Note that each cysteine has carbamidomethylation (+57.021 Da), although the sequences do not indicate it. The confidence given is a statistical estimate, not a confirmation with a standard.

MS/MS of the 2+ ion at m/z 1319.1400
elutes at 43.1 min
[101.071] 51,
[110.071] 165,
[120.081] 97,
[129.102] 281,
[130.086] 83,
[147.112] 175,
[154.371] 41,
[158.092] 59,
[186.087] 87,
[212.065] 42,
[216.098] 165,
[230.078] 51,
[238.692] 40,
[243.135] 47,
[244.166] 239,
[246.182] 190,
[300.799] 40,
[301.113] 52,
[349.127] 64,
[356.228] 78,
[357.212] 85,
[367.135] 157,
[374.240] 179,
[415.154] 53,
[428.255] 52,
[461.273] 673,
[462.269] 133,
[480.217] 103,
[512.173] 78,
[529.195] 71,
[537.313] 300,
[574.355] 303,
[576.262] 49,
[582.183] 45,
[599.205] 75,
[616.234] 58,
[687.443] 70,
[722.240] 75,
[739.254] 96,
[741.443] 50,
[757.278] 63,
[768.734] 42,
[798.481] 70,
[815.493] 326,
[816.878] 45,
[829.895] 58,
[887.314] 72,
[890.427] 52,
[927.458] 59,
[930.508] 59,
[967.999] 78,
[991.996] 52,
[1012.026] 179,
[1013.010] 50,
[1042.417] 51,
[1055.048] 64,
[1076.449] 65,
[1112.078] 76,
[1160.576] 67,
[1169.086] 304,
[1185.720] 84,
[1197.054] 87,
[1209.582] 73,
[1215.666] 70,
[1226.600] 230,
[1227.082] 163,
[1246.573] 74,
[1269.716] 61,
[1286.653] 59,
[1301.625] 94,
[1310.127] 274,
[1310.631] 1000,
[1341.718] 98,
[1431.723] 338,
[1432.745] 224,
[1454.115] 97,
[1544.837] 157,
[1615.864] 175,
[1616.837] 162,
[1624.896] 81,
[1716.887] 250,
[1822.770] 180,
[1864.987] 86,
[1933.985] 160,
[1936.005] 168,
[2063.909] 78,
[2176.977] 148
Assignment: NADNNSSAFTALSEERDQLLSQVK - very strong
Modifications: none
Chemical formula: C109H177N33O43
Theoretical neutral mass: 2636.2678 Da
Protein match: Golgin subfamily B member 1 (GOLGB1, Q14789)
Position in protein: 731-754
Protein's organism: Homo sapiens
Measured neutral mass: 2636.265 Da
Ion assignments:
mz,ion
147.112,y1
246.182,y2
374.240,y3
461.273,y4
574.355,y5
687.443,y6
815.493,y7
930.508,y8
1215.666,y10
1431.723,y12
1544.837,y13
1615.864,y14
1716.887,y15
967.999,y17^2
1055.048,y19^2
1112.078,y20^2
1169.086,y21^2
1226.600,y22^2
186.087,b2
301.113,b3
415.154,b4
529.195,b5
616.234,b6
1822.770,b17
2063.909,b19
2176.977,b20
129.102,y1-H2O
130.086,y1-NH3
356.228,y3-H2O
357.212,y3-NH3
798.481,y7-NH3
1160.576,y21-NH3^2
512.173,b5-NH3
599.205,b6-NH3
757.278,b8-NH3
1076.449,b11-NH3
158.092,a2
1310.127,precursor-H2O^2
1310.631,precursor-NH3^2
216.098,int(SQ)
230.078,int(DN)
101.071,imm(Q)
120.081,imm(F)

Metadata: The sample was sourced from Homo sapiens. Recorded for this sample: run type: fraction series; strain: HCCLM3; material: cells; health: hepatocellular carcinoma; method: Q Exactive, data-dependent LC-MS/MS. Ions fragmented via HCD.